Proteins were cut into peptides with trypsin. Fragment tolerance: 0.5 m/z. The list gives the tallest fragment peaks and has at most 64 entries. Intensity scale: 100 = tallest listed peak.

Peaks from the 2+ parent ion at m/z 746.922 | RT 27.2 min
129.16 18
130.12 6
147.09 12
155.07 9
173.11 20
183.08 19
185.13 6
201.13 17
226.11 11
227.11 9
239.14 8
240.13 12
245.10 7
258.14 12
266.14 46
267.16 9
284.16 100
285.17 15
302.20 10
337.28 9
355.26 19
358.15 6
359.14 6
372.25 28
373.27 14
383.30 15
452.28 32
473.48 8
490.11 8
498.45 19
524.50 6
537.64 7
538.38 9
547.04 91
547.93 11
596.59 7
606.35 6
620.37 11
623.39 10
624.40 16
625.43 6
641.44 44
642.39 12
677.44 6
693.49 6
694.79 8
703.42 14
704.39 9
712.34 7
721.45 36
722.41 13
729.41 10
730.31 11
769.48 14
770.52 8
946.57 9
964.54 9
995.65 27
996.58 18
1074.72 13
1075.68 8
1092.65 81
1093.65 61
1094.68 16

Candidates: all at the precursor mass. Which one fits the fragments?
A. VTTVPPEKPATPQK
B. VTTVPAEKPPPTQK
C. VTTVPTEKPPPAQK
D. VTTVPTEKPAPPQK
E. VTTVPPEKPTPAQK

Option: A; peptide: VTTVPPEKPATPQK.

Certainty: very strong
Peak identities: 129.16 -> y1-H2O, 147.09 -> y1, 173.11 -> a2, 183.08 -> b2-H2O, 201.13 -> b2, 258.14 -> y2-NH3, 284.16 -> b3-H2O, 302.20 -> b3, 355.26 -> y3-NH3, 372.25 -> y3, 383.30 -> b4-H2O, 473.48 -> y4, 498.45 -> b5 or y9++, 547.04 -> y10++, 596.59 -> y11++, 623.39 -> y6-H2O, 624.40 -> y6-NH3, 625.43 -> y6-NH3 13C, 641.44 -> y6, 642.39 -> y6 13C, 769.48 -> y7, 770.52 -> y7 13C, 995.65 -> y9, 996.58 -> y9 13C, 1092.65 -> y10, 1093.65 -> y10 13C